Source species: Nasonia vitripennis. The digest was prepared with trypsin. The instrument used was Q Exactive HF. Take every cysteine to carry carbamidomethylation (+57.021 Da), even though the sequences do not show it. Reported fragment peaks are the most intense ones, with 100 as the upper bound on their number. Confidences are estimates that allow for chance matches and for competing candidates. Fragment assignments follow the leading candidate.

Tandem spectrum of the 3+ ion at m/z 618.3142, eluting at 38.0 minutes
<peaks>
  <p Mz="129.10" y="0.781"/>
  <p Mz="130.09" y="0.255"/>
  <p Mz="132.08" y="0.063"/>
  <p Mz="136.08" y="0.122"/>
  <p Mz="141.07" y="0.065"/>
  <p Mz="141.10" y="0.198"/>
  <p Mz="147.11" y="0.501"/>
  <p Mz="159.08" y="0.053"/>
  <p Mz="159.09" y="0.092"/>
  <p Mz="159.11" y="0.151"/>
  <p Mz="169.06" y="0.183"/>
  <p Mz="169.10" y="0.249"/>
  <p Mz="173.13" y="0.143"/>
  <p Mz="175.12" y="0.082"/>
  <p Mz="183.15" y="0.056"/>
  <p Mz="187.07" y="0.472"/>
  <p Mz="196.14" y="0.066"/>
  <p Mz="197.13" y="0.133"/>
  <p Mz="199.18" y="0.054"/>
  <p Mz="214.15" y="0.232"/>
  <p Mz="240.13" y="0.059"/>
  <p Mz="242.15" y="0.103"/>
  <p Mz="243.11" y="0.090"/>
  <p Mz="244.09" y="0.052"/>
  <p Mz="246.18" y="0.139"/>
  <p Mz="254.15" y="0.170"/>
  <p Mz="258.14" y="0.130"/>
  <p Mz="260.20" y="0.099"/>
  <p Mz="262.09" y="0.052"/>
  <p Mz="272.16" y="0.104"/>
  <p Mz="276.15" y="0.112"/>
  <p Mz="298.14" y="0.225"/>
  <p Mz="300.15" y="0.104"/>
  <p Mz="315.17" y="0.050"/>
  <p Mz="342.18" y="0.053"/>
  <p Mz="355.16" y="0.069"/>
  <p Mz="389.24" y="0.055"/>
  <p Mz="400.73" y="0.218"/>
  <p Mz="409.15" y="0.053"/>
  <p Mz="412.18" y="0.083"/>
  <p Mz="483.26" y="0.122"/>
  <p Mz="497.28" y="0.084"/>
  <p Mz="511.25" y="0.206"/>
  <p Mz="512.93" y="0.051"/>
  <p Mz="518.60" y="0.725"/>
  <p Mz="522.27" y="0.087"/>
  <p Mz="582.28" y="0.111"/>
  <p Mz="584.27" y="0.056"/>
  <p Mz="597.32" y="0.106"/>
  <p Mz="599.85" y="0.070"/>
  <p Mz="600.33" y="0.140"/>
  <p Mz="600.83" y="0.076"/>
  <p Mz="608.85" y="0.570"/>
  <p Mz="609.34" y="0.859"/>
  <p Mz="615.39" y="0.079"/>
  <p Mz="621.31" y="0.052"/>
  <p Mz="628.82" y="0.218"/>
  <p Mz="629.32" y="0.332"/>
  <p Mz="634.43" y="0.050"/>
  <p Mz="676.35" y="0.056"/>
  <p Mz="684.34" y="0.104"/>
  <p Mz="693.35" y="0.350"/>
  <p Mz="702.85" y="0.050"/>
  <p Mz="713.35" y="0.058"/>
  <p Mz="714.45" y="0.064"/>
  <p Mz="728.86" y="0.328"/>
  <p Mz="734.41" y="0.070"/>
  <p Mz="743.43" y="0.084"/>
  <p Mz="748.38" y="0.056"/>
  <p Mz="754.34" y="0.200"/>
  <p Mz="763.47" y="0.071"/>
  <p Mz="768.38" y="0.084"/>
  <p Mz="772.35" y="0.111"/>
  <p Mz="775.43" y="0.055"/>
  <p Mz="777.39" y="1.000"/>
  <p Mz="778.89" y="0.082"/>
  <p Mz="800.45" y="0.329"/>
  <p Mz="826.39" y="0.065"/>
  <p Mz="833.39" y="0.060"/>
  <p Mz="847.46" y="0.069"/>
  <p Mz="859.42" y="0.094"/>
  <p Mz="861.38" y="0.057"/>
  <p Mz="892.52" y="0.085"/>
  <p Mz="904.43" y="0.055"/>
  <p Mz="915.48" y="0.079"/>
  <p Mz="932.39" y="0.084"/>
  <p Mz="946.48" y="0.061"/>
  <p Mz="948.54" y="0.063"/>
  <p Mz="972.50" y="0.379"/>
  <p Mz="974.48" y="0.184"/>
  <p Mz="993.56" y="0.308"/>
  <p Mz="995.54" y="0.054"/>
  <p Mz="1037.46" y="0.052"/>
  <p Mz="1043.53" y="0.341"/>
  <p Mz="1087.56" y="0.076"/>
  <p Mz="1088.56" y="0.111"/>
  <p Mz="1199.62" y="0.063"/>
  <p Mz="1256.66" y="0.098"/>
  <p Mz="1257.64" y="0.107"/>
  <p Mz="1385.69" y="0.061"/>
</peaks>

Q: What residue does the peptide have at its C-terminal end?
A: K, that is, lysine.

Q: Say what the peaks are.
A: {"y1": 147.11, "y2": 276.15, "y3": 389.24, "y6": 743.43, "y7": 800.45, "y7^2+": 400.73, "y8": 915.48, "y9": 972.50, "y10": 1043.53, "y10^2+": 522.27, "y12": 1199.62, "y13^2+": 628.82, "y14": 1385.69, "y14^2+": 693.35, "y15^2+": 728.86, "y16^2+": 777.39, "y16^3+": 518.60, "b2": 187.07, "b3": 300.15, "y1-H2O": 129.10, "y1-NH3": 130.09, "y2-H2O": 258.14, "y14-H2O^2+": 684.34, "y16-H2O^2+": 768.38, "b2-H2O": 169.06, "a2": 159.08, "a3": 272.16, "int. EGG": 244.09, "int. PAE": 298.14, "int. PAEG": 355.16, "int. PAEGGV": 511.25}

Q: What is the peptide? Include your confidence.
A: EGIPAEGGVAGDGPEKIEK
Posterior probability: 0.99